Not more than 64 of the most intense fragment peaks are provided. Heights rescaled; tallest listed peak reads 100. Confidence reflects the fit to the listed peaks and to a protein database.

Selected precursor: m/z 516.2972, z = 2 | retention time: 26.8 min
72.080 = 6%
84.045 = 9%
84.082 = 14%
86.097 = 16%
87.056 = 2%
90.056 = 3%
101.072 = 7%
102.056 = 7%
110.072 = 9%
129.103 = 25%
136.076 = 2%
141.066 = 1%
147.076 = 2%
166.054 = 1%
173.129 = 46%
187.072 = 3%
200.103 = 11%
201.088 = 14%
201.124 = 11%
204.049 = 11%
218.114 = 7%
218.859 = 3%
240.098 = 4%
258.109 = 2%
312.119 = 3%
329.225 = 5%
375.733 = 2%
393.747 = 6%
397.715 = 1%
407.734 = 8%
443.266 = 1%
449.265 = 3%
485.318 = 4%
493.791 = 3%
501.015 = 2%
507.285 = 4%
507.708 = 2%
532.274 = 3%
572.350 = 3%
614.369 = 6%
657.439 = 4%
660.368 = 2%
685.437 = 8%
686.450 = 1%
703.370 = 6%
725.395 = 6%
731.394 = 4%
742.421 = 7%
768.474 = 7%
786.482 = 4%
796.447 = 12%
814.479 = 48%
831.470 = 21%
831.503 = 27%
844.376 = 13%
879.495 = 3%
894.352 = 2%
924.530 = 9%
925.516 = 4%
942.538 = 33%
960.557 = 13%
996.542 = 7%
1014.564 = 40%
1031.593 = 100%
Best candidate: SLKRSLEQA, probability 0.99
Share of listed intensity explained: 44%
Cleavages seen: 7 of 8
Protein: Citron Rho-interacting kinase (CIT, O14578)
Protein positions: 516-524
Neutral mass: 1030.580 Da
Annotated peaks:
  84.05 imm. E-H2O
  84.08 imm. K-NH3
  86.10 imm. L/I
  90.06 y1
  101.07 imm. Q
  102.06 imm. E
  173.13 a2
  200.10 y2-H2O
  201.09 y2-NH3
  201.12 b2
  218.11 y2
  485.32 b4
  572.35 b5
  657.44 a6
  685.44 b6
  703.37 y6
  786.48 a7
  814.48 b7
  831.47 y7
  924.53 b8-H2O
  925.52 b8-NH3
  942.54 b8

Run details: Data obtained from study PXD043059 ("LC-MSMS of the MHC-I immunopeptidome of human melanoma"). Sampled organism(s): Homo sapiens. Experimental condition: extract: MHC class I immunoprecipitated peptides. The spectra come from peptides that were not subjected to protease digestion. Acquisition was done on orbitrap.